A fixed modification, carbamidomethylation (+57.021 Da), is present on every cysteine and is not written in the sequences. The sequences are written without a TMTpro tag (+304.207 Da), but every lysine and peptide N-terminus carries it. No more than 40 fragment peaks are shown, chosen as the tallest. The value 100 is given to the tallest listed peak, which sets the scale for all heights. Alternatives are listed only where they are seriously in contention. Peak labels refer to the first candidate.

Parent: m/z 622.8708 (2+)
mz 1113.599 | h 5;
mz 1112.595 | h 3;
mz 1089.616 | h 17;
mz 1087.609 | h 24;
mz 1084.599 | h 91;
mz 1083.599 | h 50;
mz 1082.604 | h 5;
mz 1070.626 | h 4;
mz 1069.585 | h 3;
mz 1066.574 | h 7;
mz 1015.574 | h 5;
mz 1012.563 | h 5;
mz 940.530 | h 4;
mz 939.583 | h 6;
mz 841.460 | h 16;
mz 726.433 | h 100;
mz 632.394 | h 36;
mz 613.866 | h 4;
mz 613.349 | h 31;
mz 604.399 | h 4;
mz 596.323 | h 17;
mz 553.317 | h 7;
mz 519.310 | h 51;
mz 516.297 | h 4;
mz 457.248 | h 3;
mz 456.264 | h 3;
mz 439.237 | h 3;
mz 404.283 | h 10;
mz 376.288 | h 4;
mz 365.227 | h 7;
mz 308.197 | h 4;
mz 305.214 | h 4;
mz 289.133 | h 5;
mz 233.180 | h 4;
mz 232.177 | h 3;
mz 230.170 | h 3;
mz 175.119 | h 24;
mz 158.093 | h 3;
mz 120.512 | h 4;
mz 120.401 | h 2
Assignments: 726.433 y(6) | 519.310 b(2) | 632.394 b(3) | 613.349 y(5) | 175.119 y(1) | 596.323 y(5)-NH3 | 841.460 y(7) | 404.283 b(1) | 939.583 b(6) | 289.133 y(2)-NH3 | 613.866 precursor-H2O++ | 1070.626 b(7) | 308.197 internal IPP | 305.214 intact tag | 604.399 a(3) | 376.288 a(1) | 516.297 y(4) | 439.237 internal PPLM | 158.093 y(1)-NH3
ID: VDIPPLMR [almost certain]
Molecular formula: C50[13C]7H98N12[15N]2O14S
Calculated monoisotopic mass: 1243.7283 Da
Error: -1.0 ppm
Bonds covered: 6 of 7
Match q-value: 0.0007
Protein's organism: Mus musculus
Measured neutral mass: 1243.727 Da
Residues the ladder does not order: P5-L6

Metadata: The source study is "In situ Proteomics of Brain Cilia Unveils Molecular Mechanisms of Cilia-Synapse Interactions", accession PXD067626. Species sampled: Mus musculus. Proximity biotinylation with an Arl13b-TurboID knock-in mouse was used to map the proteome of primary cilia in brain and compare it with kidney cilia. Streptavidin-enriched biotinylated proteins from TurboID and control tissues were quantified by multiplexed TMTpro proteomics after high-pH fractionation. Sample details: extract: streptavidin-enriched biotinylated proteins; fraction: fraction 7. Peptides were generated by digestion with trypsin. MS/MS fragmentation: HCD.